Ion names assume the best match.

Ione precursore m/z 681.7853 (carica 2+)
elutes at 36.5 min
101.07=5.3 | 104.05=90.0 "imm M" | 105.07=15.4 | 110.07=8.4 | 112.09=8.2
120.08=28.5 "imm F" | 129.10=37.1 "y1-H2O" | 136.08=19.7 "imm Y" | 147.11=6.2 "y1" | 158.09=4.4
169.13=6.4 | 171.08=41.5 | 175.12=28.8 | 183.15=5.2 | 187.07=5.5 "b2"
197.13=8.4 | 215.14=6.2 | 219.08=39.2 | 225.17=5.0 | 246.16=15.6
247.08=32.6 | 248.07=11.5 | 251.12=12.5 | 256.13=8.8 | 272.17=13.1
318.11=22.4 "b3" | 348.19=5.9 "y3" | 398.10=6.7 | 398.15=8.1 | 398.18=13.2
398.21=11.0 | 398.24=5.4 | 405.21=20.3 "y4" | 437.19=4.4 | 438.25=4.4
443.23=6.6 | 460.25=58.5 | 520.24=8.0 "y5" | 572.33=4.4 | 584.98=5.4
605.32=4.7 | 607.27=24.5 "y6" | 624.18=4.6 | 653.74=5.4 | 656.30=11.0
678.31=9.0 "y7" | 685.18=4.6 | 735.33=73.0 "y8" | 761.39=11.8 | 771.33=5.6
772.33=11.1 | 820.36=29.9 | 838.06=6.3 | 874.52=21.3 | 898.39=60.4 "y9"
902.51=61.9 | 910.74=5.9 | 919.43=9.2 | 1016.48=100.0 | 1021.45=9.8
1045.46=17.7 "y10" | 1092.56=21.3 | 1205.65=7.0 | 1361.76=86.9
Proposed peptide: ADMFYGASDGNSK
Assignment confidence: confident, 99%
PTMs: none; Elemental formula: C57H83N15O22S; Calculated mass: 1361.5558 Da; Explained intensity: 34%; Bond coverage: 10 of 12; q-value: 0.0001

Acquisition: Organism: Schistosoma mansoni. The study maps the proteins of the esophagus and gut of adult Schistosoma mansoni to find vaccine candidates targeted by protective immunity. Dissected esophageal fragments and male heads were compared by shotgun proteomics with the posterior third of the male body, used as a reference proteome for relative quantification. Sample conditions: material: esophageal fragment; time: adult, 45 days after mouse infection. The protease used was trypsin.